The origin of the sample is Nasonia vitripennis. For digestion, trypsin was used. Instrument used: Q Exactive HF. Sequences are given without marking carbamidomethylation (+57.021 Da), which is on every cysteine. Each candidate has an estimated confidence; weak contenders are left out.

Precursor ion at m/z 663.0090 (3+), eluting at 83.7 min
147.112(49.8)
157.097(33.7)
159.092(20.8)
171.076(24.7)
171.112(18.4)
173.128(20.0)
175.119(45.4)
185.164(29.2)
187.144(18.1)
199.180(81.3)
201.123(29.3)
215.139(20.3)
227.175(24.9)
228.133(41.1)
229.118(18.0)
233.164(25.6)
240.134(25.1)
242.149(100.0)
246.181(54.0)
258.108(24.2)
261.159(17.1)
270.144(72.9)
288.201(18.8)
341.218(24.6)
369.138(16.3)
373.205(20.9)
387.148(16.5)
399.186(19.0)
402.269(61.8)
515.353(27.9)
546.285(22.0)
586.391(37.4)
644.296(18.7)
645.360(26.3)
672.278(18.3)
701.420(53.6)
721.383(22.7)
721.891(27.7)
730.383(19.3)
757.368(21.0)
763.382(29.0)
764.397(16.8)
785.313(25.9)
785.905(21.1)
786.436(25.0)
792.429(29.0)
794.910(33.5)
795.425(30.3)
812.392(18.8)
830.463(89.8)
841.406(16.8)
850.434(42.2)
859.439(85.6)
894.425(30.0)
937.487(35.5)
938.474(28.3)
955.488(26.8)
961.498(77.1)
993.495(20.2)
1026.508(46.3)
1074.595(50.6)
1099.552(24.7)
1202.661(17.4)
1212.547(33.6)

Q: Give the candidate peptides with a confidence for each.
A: [Acetyl]-AGVEEQEKLMEDAIGVVK (very strong)

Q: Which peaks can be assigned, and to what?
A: y(1) at 147.112, y(2) at 246.181, y(3)++ at 173.128, y(4) at 402.269, y(5) at 515.353, y(6) at 586.391, y(7) at 701.420, y(8) at 830.463, y(9) at 961.498, y(10) at 1074.595, y(14)++ at 794.910, y(15)++ at 859.439, y(17)++ at 937.487, b(2) at 171.076, b(3) at 270.144, b(4) at 399.186, b(9) at 1026.508, y(13)-H2O++ at 721.383, y(14)-H2O++ at 785.905, y(15)-H2O++ at 850.434, a(3) at 242.149, internal GV at 157.097, internal IG at 171.112, internal VE-CO at 201.123, internal VE at 229.118, internal EQ at 258.108, internal AIGV at 341.218, internal EEQ-H2O at 369.138, internal EEQ at 387.148

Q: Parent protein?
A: Vacuolar protein sorting-associated protein 35 (100120819, A0A7M7G6D6), residues 2 to 19.

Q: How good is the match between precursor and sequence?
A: Expected m/z 663.0066; deviation +3.6 ppm.

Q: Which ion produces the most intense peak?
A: Ion: a(3). m/z: 242.149. Corresponds to the first 3 residues (AGV), charge 1+, minus CO.